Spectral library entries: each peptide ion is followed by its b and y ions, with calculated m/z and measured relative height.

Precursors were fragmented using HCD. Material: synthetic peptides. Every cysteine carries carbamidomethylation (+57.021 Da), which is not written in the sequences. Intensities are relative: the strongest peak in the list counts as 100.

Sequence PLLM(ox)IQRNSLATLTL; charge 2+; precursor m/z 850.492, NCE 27
211.144 : 17.2 = b2
233.150 : 43.1 = y2
324.228 : 10.3 = b3
346.234 : 6.9 = y3
447.281 : 5.2 = y4
471.264 : 12.1 = b4
491.779 : 3.4 = b8²⁺
518.318 : 3.4 = y5
535.295 : 25.9 = b9²⁺
584.348 : 6.9 = b5
591.837 : 29.3 = b10²⁺
627.355 : 72.4 = b11²⁺
677.879 : 100.0 = b12²⁺
712.406 : 6.9 = b6
734.421 : 13.8 = b13²⁺
784.945 : 27.6 = b14²⁺
832.477 : 3.4 = y8
868.507 : 3.4 = b7
982.550 : 3.4 = b8
988.579 : 3.4 = y9
1069.582 : 5.2 = b9
1116.637 : 5.2 = y10
1182.666 : 13.8 = b10
1229.721 : 3.4 = y11
1253.703 : 22.4 = b11
1354.751 : 12.1 = b12
1376.757 : 3.4 = y12
1467.835 : 8.6 = b13
1489.841 : 3.4 = y13

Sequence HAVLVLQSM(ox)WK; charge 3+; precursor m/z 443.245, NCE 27
147.113 : 11.0 = y1
209.103 : 12.0 = b2
284.133 : 1.0 = y4²⁺
308.172 : 16.0 = b3
317.208 : 3.0 = b6²⁺
333.192 : 9.0 = y2
404.705 : 3.0 = y6²⁺
421.256 : 69.0 = b4
480.228 : 3.0 = y3
520.324 : 100.0 = b5
567.260 : 44.0 = y4
633.408 : 14.0 = b6
695.318 : 35.0 = y5
808.402 : 16.0 = y6

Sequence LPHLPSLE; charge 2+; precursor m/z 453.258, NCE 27
148.060 : 100.0 = y1
211.144 : 2.0 = b2
261.145 : 19.0 = y2
323.190 : 6.0 = b6²⁺
348.203 : 18.0 = b3
379.732 : 1.0 = b7²⁺
445.229 : 12.0 = y4
461.287 : 31.0 = b4
558.340 : 4.0 = b5
645.372 : 56.0 = b6
695.372 : 1.0 = y6
758.456 : 34.0 = b7
792.425 : 8.0 = y7